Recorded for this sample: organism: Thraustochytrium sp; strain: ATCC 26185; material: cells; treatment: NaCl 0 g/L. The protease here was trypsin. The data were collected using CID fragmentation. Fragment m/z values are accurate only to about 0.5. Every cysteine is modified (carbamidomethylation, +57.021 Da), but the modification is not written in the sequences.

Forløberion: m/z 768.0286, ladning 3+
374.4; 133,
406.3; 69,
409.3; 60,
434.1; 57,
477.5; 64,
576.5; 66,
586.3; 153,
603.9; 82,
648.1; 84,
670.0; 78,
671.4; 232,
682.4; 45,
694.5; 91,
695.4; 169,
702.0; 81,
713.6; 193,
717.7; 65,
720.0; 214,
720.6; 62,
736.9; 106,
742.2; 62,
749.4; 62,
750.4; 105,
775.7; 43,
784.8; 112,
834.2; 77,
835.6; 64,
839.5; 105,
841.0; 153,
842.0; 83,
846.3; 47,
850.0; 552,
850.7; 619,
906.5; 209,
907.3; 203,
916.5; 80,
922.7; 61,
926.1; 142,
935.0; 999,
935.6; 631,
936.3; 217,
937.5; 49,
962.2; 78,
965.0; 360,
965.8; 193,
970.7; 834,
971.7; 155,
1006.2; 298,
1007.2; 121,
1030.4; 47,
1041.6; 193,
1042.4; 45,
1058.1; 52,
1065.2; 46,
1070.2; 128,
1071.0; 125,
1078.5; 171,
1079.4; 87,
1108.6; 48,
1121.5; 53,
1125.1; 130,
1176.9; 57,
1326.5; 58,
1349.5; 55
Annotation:
y4: 374.4
y6 +PD: 586.3
y8 +PR: 839.5
y9²⁺ +N: 477.5
y13²⁺: 720.0
y14²⁺ +E: 784.8
y15²⁺ +M: 850.0
y16²⁺ +I: 906.5
y17²⁺ +G: 935.0
y18²⁺ +A: 970.7
y19²⁺ +A: 1006.2
y19³⁺: 671.4
y20²⁺ +A: 1041.6
y21²⁺ +G: 1070.2
b5: 434.1
b13: 1349.5
b18²⁺: 965.0
b21²⁺ +GGI: 1078.5
y15-H2O²⁺: 841.0
y17-H2O²⁺: 926.1
b9-H2O: 846.3
Call: YGAAAGIMETCSHNPRPDGGIK
Assignment confidence: secure, 99%
Elemental formula: C96H152N30O32S2; Precursor error: +0.4 ppm; Precursor neutral mass: 2301.064 Da